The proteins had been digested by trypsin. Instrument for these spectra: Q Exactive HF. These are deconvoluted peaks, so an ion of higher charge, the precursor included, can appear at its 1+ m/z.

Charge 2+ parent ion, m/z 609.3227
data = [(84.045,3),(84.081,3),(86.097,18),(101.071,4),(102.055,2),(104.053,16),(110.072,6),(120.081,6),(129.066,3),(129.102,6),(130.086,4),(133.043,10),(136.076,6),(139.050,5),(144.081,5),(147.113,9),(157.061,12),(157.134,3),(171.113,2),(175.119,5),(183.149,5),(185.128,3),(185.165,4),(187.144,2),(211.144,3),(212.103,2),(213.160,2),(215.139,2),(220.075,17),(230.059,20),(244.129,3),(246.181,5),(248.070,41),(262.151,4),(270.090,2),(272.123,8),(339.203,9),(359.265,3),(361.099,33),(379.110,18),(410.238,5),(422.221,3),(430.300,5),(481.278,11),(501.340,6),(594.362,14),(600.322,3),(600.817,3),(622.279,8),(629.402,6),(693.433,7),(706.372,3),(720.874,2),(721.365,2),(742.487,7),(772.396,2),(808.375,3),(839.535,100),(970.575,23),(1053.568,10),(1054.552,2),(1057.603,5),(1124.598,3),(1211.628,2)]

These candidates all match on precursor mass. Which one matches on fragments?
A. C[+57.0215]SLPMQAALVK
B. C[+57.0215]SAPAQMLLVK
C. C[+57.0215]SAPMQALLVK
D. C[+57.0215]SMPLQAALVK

Answer: D

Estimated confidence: 99%
Fragment annotation: 147.113 y1; 246.181 y2; 359.265 y3; 430.300 y4; 501.340 y5; 629.402 y6; 742.487 y7; 839.535 y8; 970.575 y9; 1057.603 y10; 248.070 b2; 379.110 b3; 129.102 y1-H2O; 130.086 y1-NH3; 230.059 b2-H2O; 361.099 b3-H2O; 133.043 a1; 220.075 a2; 600.322 precursor-H2O²⁺; 157.134 AL-CO internal; 183.149 PL-CO internal; 185.128 AL internal; 185.165 LV-CO internal; 211.144 PL internal; 213.160 LV internal; 339.203 PLQ internal; 410.238 PLQA internal; 481.278 PLQAA internal; 594.362 PLQAAL internal; 84.045 immonium Q-NH3; 84.081 immonium K-NH3; 86.097 immonium L/I; 101.071 immonium Q; 104.053 immonium M